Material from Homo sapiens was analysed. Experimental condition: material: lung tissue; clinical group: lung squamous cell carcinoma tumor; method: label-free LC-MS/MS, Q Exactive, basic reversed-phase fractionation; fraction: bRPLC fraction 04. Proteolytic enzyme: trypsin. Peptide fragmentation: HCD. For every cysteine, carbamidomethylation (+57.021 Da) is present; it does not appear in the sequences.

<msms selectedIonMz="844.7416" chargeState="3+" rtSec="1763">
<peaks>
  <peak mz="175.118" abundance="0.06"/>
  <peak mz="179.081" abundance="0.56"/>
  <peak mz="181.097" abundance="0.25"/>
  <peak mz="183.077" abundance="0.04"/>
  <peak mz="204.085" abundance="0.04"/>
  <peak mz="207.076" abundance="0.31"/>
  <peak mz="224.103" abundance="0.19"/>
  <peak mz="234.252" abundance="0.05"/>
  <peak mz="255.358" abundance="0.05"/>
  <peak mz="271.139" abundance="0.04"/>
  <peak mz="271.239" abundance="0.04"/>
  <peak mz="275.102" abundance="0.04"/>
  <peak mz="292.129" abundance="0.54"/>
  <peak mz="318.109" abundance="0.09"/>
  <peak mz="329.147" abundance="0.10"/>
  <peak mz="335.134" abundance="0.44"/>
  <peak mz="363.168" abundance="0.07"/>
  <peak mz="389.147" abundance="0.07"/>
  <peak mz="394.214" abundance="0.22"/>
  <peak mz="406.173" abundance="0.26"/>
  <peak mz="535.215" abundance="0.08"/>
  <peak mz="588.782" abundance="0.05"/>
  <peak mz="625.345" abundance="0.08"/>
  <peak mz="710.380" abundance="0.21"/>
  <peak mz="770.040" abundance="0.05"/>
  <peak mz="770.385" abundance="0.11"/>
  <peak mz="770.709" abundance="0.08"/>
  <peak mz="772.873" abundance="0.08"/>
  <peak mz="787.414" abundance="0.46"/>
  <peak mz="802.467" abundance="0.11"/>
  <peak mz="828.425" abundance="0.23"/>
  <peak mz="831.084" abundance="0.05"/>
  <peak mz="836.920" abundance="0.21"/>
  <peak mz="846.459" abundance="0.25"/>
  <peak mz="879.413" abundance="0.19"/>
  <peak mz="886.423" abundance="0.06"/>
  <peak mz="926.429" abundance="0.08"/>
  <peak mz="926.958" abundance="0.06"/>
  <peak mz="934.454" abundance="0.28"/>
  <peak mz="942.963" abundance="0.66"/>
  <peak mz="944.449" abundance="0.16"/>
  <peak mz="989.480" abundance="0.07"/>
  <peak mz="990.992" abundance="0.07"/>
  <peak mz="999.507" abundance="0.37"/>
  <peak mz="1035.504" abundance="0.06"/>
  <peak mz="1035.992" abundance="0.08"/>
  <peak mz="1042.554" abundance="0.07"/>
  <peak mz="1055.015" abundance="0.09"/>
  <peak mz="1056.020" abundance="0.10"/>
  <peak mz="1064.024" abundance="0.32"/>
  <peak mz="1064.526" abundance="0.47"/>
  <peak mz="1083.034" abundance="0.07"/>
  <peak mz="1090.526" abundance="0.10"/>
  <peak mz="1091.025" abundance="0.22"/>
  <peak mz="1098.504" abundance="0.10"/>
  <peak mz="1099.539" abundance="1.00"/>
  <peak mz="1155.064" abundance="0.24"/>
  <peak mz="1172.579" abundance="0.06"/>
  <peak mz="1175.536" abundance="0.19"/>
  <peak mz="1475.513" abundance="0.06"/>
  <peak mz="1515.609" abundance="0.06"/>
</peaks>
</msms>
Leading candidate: [Carbamyl]-YQAEIPDRLVEGESDNRNQQK
Confidence: 90%
Elemental formula: C104H166N34O40
Bond coverage: 9 of 20
Protein's organism: Homo sapiens
Precursor neutral mass: 2531.203 Da
Residues the ladder does not order: P6-D7, R8-E11, G12-E13, S14-D15, N16-K21
Fragment ions:
ion	m/z
a1	179.081
b1	207.076
b2-NH3	318.109
internal QAE	329.147
b2	335.134
b3-NH3	389.147
y6++	394.214
b3	406.173
b4	535.215
internal PDRLVE	710.380
y6-NH3	770.385
y6	787.414
y14++	836.920
y16-NH3++	934.454
y16++	942.963
y8	989.480
y17-NH3++	990.992
y17++	999.507
y18-H2O++	1055.015
y18++	1064.024
y18++ 13C	1064.526
y19-H2O++	1090.526
y19-NH3++	1091.025
y19++	1099.539
y20-NH3++	1155.064
y10	1175.536